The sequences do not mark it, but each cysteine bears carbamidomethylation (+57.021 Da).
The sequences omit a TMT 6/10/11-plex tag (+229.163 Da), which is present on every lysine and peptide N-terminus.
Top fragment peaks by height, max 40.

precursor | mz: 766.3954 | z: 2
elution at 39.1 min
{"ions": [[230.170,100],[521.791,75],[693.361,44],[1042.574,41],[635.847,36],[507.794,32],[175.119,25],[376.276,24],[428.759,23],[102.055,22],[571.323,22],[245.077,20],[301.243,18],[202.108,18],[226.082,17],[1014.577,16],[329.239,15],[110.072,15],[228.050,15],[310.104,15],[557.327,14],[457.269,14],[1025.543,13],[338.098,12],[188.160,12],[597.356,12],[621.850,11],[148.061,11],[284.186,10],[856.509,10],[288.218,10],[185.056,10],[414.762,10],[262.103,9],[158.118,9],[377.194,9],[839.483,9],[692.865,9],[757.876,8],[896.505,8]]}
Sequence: VRELEGEVENE (99%)
Modifications: only the fixed ones
Calculated mass: 1530.7729 Da
Error: +2.2 ppm
Bond coverage: 7 of 10
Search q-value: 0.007
Specificity: one end was not made by the enzyme
Residues the ladder does not order: R2-E5
Peak annotations: y1 +E (148.061) | y2 +N (262.103) | b1 +V (329.239) | b5 (856.509) | b5^2+ (428.759) | b6^2+ +G (457.269) | b7 +E (1042.574) | b7^2+ (521.791) | b8^2+ +V (571.323) | b9^2+ +E (635.847) | b10^2+ +N (692.865) | y2-NH3 (245.077) | b3-NH3 (597.356) | b5-NH3 (839.483) | b6-NH3 (896.505) | b7-NH3 (1025.543) | a1 (301.243) | a7 (1014.577) | precursor-NH3^2+ (757.876) | E immonium (102.055) | whole tag (230.170)

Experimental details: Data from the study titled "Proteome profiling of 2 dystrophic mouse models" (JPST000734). organism=Mus musculus. Experimental condition: strain: C57BL/6 background; material: tibialis anterior muscle; health: mixed: healthy and Duchenne muscular dystrophy models; time: 16 weeks of age; multiplexed genotypes: wild type, mdx, mdx52 (3 mice each); fraction: IEF fraction 20. Digestion enzyme: trypsin. Instrument: Q Exactive; fragmentation: HCD.